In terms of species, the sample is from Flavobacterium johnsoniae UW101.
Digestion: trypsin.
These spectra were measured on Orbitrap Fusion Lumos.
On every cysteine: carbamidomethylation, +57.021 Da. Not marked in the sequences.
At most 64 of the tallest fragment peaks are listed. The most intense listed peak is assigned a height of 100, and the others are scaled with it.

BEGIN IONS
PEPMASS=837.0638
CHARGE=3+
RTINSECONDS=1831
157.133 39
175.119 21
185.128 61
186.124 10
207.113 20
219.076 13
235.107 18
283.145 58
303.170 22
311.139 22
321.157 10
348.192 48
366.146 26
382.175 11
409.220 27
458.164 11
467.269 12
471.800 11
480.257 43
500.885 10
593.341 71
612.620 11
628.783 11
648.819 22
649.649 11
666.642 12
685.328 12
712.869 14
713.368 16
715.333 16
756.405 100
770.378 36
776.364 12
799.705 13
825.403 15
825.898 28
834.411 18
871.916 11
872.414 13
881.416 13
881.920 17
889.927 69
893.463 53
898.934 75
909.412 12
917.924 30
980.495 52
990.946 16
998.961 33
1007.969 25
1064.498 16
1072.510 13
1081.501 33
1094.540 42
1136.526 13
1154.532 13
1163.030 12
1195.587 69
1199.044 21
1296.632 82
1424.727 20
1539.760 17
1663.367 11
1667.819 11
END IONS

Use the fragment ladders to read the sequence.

The neutral mass is 2508.170 Da for the 3+ precursor at m/z 837.0638.

With water plus a proton (19.018) as the starting point, the y ladder from the C-terminus reads:
y1 175.119: +156.101 = R
y3 409.220: +234.101 = a gap (could be A + Y, or F + S, or H + P, in either order)
y4 480.257: +71.037 = A
y5 593.341: +113.084 = L/I
y6 756.405: +163.064 = Y
y7 893.463: +137.058 = H
y8 980.495: +87.032 = S
y9 1094.540: +114.045 = N
y10 1195.587: +101.047 = T
y11 1296.632: +101.045 = T
y12 1424.727: +128.095 = K
y13 1539.760: +115.033 = D
y14 1667.819: +128.059 = Q
Beyond the last y ion, up to the whole peptide (MH+): 841.36 = an unassigned stretch

b series, reading in from the N-terminus, initial value a proton (1.007):
b2 185.128: +184.121 = a gap (could be A + L/I, in either order)
b3 348.192: +163.064 = Y

Across the two ladders, b 348.192 to the complement of y 1667.819: 494.17 = an unassigned stretch

From these steps alone: [184.121]Y[494.17]QDKTTNSHYLA[234.101]R. L stands for leucine or isoleucine, which have the same mass.

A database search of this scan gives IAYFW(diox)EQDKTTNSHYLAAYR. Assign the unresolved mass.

IA weighs 184.121, for the gap of 184.121.
FW(diox)E weighs 494.180, for the gap of 494.17.
AY weighs 234.100, for the gap of 234.101.
The peptide's calculated mass is 2508.171 Da.

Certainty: probable, 90%
Explained peaks:
175.119  y1
409.220  y3
480.257  y4
593.341  y5
756.405  y6
893.463  y7
980.495  y8
1094.540  y9
1195.587  y10
1296.632  y11
648.819  y11++
1424.727  y12
712.869  y12++
1539.760  y13
770.378  y13++
1667.819  y14
834.411  y14++
898.934  y15++
1007.969  y16++
1081.501  y17++
1163.030  y18++
185.128  b2
348.192  b3
321.157  y2-NH3
825.403  y14-H2O++
825.898  y14-NH3++
889.927  y15-H2O++
998.961  y16-H2O++
157.133  a2
207.113  int(AY-CO)
235.107  int(AY)
283.145  int(YF-CO)
311.139  int(YF)
366.146  int(FW(diox))
382.175  int(AYF)
713.368  y12++ iso1